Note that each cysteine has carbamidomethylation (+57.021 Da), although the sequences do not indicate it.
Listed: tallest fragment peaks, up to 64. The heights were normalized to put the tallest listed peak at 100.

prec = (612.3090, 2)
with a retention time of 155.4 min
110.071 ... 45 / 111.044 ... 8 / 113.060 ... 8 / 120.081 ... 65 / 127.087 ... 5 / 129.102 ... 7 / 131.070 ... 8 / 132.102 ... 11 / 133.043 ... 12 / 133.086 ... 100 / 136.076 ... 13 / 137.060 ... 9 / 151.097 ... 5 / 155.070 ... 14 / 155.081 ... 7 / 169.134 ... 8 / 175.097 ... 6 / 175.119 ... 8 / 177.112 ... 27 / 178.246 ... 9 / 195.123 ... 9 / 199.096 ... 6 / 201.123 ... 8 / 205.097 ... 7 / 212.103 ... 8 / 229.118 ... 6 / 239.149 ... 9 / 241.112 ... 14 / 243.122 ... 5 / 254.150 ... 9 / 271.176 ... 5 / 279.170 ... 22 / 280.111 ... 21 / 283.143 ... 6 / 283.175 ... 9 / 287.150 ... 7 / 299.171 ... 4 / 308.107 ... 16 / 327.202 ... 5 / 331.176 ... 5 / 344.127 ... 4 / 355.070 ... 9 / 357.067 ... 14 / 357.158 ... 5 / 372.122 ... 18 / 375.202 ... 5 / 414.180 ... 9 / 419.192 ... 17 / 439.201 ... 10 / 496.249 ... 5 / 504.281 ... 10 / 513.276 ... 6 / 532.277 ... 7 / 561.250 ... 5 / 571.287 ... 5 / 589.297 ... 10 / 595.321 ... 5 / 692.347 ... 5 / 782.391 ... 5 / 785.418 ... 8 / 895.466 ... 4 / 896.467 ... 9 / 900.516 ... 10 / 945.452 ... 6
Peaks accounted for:
| m/z | ion |
|---|---|
| 120.081 | immonium F |
| 132.102 | y1 |
| 133.043 | immonium C(cam) |
| 205.097 | b2 |
| 254.150 | int(GPV) |
| 279.170 | y2 |
| 357.158 | int(PVC) |
| 414.180 | int(GPVC) |
| 419.192 | b4 |
| 439.201 | y3 |
| 504.281 | a5 |
| 532.277 | b5 |
| 571.287 | b6-H2O |
| 589.297 | b6 |
| 692.347 | y6 |
| 785.418 | b8 |
| 945.452 | b9 |
Peptide call: FGVDIGPVCFL
How sure: almost certain, 99%
Calculated monoisotopic mass: 1222.6056 Da
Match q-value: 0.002
Protein: Collagen alpha-1(II) chain (COL2A1, P02458)
Position in protein: 1477-1487
Observed mass: 1222.603 Da

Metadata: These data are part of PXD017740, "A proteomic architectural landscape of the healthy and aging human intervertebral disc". The sample analysed here came from Homo sapiens. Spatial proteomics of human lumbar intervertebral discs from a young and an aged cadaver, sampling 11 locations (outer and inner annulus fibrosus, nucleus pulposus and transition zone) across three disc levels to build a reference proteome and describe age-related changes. Experimental condition: material: intervertebral disc; extract: 4M guanidine hydrochloride extract, tryptic peptides; fraction: high pH reversed-phase fraction 2. Protein digestion was performed with trypsin. The peptide ions were fragmented by HCD; the mass spectrometer was Orbitrap Fusion Lumos.